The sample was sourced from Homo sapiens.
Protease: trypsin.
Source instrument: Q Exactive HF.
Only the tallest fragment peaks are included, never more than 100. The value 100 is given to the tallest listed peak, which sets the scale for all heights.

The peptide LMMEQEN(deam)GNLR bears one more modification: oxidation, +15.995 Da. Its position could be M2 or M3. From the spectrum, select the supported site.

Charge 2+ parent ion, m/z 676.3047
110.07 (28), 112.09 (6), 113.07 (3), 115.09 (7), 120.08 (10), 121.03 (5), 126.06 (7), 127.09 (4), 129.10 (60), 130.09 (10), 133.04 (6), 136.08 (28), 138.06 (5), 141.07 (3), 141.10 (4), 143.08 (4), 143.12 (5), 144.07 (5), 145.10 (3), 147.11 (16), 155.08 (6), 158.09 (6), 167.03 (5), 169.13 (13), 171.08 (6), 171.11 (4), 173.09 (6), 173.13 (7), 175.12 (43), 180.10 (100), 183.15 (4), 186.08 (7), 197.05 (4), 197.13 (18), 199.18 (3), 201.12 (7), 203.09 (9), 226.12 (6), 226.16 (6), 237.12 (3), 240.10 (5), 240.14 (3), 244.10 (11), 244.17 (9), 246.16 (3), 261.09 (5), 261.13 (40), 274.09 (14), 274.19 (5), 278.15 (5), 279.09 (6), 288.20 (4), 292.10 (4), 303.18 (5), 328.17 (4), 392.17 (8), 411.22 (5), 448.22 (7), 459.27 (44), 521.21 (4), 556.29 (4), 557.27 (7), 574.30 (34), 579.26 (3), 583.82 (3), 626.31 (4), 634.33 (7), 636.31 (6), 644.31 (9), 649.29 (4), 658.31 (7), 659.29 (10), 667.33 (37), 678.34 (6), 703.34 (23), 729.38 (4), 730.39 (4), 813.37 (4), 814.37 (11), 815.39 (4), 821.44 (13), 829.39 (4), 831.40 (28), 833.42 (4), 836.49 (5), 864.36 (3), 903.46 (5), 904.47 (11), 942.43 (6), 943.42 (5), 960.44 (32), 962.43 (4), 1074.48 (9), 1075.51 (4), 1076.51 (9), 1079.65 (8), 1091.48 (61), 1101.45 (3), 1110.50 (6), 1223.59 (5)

The position is M2, as in LM(ox)MEQEN(deam)GNLR. The site that agrees with b_2 at 261.13 and y_9 at 1091.48 is M2 and not M3.

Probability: 99%
Annotation: 112.09 is imm. R-NH3; 158.09 is y_1-NH3; 175.12 is y_1; 197.13 is b_2-CH4SO; 261.13 is b_2; 288.20 is y_2; 392.17 is b_3; 459.27 is y_4; 521.21 is b_4; 557.27 is y_5-NH3; 574.30 is y_5; 644.31 is p-CH4SO 2+; 703.34 is y_6; 814.37 is y_7-NH3; 831.40 is y_7; 942.43 is y_8-H2O; 943.42 is y_8-NH3; 960.44 is y_8; 1091.48 is y_9